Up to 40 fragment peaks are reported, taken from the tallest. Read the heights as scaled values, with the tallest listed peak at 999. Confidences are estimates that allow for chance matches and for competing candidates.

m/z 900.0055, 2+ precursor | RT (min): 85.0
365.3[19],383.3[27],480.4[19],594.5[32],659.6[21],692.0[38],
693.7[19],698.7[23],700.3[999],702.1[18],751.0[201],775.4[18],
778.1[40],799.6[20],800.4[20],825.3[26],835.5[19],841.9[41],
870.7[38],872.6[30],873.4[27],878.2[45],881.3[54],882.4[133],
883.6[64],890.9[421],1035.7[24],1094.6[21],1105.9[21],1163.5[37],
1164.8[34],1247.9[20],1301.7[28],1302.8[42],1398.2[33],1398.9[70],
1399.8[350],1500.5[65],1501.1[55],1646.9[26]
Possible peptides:
1. QAVTPPGLQEAINDLVK[Label:13C(6)] (confidence 99%)
PTMs: a heavy SILAC label on K17
Elemental formula: C73[13C]6H133N21O26
Precursor mass error: +1.8 ppm
Bond coverage: 5 of 16
Organism: Mus musculus
Measured neutral mass: 1797.996 Da
Order not shown by the fragments: Q1-V3, P5-L8, Q9-D14, L15-V16
Peak annotations:
365.3  y3
383.3  b4-NH3
700.3  y13++
751.0  y14++
890.9  precursor-H2O++
1035.7  y9
1301.7  b13-H2O
1399.8  y13
1501.1  y14
1646.9  b16

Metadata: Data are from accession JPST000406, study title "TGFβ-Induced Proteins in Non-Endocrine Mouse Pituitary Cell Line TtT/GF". Sample: Mus musculus. Recorded for this sample: strain: TtT/GF; material: cultured cells; silac mix: vehicle (light) and TGFβ (heavy); fraction: fraction 4. Proteins were proteolysed with trypsin. Data acquired on LTQ Orbitrap. The fragment scans are low resolution (about ±0.5 m/z).